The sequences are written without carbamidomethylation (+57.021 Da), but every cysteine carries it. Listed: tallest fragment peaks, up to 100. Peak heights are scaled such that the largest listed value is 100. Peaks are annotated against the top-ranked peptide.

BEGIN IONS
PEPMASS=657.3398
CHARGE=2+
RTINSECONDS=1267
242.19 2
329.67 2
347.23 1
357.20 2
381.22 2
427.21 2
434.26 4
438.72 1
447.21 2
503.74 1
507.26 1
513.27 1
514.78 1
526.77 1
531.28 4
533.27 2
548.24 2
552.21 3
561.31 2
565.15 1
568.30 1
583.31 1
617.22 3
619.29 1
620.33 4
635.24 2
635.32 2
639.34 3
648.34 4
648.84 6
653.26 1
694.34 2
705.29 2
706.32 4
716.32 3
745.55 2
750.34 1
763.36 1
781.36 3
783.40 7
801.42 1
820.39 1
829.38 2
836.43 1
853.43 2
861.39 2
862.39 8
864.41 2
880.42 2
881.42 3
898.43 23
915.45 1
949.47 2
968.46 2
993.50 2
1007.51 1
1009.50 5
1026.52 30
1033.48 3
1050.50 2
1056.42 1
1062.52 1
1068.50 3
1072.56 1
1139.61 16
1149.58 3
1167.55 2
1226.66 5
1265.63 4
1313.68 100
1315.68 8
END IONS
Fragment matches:
ion	m/z
y3 +TVK	347.23
y4 +S	434.26
y5 +W	620.33
y6 +Y	783.40
y7 +D	898.43
y8 +K	1026.52
y9 +L	1139.61
y10 +S	1226.66
b5	531.28
b6 +Y	694.34
b7 +W	880.42
b9 +ST	1068.50
b10 +V	1167.55
y8-NH3	1009.50
y9-H2O++	561.31
b5-H2O	513.27
b9-H2O	1050.50
p-H2O++	648.34
p-NH3++	648.84
p	1313.68
internal-DYWS	552.21
Rank 1: SSLKDYWSTVK (confidence 99%)
PTMs: none; Calculated mass: 1312.6663 Da; Share of listed intensity explained: 68%; Bond coverage: 10 of 10; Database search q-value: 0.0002; Organism: Homo sapiens

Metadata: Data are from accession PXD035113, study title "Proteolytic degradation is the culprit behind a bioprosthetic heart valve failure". The biological material was derived from Homo sapiens. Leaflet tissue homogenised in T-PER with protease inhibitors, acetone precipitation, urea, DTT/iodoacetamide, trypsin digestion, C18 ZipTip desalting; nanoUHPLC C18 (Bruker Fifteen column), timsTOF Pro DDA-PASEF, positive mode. Cleaved with trypsin.